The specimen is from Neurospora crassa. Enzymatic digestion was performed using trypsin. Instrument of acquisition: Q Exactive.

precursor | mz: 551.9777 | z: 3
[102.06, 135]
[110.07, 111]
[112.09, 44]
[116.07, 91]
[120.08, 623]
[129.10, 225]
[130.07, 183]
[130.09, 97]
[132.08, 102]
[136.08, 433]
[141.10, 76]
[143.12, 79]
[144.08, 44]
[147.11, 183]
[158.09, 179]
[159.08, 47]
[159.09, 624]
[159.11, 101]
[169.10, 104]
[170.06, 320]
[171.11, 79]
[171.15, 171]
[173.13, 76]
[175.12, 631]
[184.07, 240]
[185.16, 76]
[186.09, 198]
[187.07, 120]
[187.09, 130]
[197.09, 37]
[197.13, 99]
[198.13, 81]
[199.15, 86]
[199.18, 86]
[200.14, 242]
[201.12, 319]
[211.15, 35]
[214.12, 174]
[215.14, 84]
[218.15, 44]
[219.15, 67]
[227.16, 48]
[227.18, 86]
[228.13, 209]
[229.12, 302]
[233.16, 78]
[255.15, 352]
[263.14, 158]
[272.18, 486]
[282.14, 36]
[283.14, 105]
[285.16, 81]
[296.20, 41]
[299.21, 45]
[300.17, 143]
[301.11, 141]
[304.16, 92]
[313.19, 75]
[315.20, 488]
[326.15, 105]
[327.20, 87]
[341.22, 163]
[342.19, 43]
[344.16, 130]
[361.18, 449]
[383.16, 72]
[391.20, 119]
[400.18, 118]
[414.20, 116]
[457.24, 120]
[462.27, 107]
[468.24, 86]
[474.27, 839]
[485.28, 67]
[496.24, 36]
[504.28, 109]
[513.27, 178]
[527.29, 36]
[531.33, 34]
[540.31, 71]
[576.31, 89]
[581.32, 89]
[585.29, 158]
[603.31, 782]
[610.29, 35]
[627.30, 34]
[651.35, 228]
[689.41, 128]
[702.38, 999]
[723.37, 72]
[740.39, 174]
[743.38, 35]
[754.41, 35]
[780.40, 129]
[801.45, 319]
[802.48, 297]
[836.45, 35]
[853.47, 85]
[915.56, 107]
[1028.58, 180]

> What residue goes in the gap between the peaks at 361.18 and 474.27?
The spacing comes out at 113.09. That corresponds to leucine or isoleucine (L/I), residue mass 113.08.

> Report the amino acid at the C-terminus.
R = arginine.

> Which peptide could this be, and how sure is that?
{"VNADIIGGLVVEIGER": 0.99}

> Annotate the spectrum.
702.38 y6 | 474.27 y4 | 603.31 y5 | 175.12 y1 | 361.18 y3 | 801.45 y7 | 228.13 int IGG | 1028.58 y10 | 158.09 y1-NH3 | 513.27 b5 | 740.39 b8 | 214.12 b2 | 341.22 int IIGG | 585.29 y5-H2O | 301.11 int NAD | 102.06 Imm-E | 344.16 y3-NH3 | 457.24 y4-NH3 | 400.18 b4 | 414.20 int NADI | 304.16 y2 | 327.20 int GGLV | 285.16 b3 | 383.16 b4-NH3 | 723.37 b8-NH3 | 112.09 Imm-R-NH3 | 197.09 b2-NH3 | 496.24 b5-NH3 | 836.45 b9-NH3

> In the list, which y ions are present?
y1, y2, y3, y4, y5, y6, y7 and y10.